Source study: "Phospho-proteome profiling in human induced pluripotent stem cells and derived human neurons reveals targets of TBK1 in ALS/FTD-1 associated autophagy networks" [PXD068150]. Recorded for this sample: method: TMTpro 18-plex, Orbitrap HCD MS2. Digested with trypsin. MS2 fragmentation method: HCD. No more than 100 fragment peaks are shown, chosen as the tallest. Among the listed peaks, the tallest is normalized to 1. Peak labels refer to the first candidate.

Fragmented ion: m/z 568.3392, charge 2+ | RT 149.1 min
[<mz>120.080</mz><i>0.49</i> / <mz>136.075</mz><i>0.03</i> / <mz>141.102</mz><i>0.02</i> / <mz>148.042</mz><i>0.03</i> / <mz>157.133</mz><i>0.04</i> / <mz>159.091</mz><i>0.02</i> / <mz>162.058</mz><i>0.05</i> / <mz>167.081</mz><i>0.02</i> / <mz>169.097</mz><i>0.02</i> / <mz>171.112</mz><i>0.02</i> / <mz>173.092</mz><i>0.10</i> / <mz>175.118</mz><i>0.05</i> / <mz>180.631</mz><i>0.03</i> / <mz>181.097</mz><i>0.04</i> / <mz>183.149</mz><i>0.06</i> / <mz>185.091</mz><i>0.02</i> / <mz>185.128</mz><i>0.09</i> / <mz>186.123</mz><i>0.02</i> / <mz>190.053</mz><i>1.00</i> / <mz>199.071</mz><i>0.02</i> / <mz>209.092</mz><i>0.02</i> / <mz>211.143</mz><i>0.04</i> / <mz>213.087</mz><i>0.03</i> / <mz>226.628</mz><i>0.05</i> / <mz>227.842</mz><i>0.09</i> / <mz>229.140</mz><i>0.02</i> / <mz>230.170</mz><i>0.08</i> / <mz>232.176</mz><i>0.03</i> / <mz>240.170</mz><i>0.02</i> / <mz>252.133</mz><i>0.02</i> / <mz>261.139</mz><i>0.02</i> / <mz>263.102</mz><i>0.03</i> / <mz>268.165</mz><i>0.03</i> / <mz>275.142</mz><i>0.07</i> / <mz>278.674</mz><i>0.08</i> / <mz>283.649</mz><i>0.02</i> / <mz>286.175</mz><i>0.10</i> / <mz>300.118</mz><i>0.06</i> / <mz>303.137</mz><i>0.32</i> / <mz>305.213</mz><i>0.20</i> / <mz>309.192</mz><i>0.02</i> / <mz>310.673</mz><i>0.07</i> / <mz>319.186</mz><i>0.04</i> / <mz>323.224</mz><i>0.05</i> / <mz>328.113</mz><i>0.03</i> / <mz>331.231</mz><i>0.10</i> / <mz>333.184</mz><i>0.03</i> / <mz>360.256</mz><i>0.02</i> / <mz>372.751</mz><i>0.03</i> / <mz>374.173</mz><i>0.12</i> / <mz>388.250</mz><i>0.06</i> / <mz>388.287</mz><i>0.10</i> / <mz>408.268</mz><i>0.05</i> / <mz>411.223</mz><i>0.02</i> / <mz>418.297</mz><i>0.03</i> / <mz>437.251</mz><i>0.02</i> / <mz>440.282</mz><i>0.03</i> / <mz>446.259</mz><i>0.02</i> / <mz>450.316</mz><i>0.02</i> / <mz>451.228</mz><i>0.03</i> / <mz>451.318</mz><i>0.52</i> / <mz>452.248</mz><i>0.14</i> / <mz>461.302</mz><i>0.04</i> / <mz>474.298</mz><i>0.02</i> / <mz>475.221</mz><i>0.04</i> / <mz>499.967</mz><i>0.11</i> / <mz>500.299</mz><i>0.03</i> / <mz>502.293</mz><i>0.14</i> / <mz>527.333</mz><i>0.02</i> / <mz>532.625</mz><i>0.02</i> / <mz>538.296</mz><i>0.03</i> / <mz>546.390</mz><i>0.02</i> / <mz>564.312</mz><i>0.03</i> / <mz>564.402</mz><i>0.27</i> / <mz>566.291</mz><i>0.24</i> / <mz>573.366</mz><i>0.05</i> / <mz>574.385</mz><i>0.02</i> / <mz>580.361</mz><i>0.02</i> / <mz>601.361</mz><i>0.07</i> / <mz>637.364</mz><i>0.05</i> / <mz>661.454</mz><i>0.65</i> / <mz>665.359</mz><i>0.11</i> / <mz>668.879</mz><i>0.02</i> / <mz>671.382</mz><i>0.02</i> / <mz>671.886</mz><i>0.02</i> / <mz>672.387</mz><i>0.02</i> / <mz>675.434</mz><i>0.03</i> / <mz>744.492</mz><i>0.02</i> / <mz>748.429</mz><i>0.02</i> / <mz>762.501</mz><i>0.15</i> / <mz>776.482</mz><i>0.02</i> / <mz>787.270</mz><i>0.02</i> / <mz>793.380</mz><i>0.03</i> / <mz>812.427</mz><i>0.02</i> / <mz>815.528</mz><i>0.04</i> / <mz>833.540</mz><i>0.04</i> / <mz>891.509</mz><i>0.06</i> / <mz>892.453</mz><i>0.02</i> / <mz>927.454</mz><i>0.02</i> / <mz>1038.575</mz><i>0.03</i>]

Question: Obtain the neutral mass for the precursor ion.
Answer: Neutral mass: 1134.664 Da; formula: (m/z − 1.00728) × 2.

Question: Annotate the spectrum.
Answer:
- y1, 451.318
- y2, 564.402
- y3, 661.454
- y4, 762.501
- y5, 833.540
- b1, 190.053
- b2, 303.137
- b3, 374.173
- b4, 475.221
- y2-H2O, 546.390
- y4-H2O, 744.492
- y4-H2O++, 372.751
- y5-H2O, 815.528
- y5-H2O++, 408.268
- b4-CH4SO, 411.223
- a1, 162.058
- a2, 275.142
- internal-IA-CO, 157.133
- internal-AT, 173.092
- internal-PL-CO, 183.149
- internal-IA, 185.128
- internal-PL, 211.143
- internal-IAT-H2O, 268.165
- internal-IAT, 286.175
- tag ion, 305.213

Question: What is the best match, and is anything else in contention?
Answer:
1. (ac)-M(ox)IATPLK(tmtpro) - 0.99

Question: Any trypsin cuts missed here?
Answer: Zero missed sites.

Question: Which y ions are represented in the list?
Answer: y1, y2, y3, y4 and y5.

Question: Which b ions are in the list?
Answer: b1, b2, b3 and b4.

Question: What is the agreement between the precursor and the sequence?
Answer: m/z (calc) = 568.3394; error = -0.4 ppm.